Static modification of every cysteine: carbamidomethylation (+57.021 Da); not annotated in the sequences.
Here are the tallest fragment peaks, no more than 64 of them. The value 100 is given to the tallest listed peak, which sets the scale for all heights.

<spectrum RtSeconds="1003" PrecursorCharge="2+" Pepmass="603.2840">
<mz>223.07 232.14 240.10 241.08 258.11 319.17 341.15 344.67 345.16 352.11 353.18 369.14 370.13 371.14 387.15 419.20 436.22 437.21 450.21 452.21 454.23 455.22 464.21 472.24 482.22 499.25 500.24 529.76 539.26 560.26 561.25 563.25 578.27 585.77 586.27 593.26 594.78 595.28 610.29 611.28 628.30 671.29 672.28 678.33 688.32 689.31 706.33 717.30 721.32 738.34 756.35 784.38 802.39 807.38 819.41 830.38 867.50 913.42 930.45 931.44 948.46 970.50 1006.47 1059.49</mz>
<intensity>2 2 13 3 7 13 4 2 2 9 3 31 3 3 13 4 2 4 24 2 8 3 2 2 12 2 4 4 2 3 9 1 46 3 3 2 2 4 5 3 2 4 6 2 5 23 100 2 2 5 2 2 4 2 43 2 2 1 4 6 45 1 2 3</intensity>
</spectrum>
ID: unknown

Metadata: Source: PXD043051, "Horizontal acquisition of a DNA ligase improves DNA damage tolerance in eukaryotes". This one is from Adineta vaga. Sample conditions: material: whole animal soluble protein extract. The proteins had been digested by trypsin. Measured on timsTOF Pro.